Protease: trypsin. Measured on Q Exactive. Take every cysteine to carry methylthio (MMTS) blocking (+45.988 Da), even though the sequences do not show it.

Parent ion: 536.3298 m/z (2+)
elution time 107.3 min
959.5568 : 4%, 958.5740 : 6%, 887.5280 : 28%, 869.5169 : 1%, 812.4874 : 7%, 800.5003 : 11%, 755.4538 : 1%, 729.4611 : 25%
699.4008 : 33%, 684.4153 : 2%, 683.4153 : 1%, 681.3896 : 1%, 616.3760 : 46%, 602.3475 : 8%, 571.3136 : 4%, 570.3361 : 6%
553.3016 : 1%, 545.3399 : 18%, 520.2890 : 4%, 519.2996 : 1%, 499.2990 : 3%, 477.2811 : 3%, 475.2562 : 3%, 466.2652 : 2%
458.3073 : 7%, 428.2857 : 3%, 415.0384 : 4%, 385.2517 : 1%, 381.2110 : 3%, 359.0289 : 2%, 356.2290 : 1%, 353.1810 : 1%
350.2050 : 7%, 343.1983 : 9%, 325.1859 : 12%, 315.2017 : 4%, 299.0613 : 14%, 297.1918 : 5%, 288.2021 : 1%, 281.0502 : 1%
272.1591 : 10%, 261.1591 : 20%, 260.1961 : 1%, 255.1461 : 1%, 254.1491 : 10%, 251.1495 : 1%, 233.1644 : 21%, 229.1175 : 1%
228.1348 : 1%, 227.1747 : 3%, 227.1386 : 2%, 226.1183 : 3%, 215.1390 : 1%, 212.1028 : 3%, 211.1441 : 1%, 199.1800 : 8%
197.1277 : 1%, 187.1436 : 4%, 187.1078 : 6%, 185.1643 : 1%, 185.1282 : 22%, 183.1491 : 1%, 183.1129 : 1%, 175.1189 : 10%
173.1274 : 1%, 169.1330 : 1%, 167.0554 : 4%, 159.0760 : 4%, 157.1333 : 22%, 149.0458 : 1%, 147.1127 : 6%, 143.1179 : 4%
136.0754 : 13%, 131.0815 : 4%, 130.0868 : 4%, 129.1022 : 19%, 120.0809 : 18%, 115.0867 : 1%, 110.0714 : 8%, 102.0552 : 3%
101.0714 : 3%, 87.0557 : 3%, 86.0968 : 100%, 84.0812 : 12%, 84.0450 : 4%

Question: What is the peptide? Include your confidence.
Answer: LASAIASGLLR
Match confidence: 99%

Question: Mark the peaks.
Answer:
86.0968,L/I immonium
131.0815,internal AS-CO
157.1333,a2
159.0760,internal AS
175.1189,y1
185.1282,b2
199.1800,internal LL-CO
227.1747,internal LL
254.1491,b3-H2O
272.1591,b3
288.2021,y2
315.2017,a4
325.1859,b4-H2O
343.1983,b4
356.2290,y7-H2O++
458.3073,y4
545.3399,y5
616.3760,y6
729.4611,y7
800.5003,y8
869.5169,y9-H2O
887.5280,y9
958.5740,y10

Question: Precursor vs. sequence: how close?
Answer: The theoretical value, m/z 536.3297, yields a relative error of +0.2 ppm.

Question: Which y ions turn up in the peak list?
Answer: y1, y2, y4, y5, y6, y7, y8, y9 and y10.

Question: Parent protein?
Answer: Cop9 signalosome complex subunit 12 (CSN12, P47130), residues 391 to 401.

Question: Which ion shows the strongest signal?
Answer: You are looking at L/I immonium at m/z 86.0968, which corresponds to the immonium ion of leucine or isoleucine.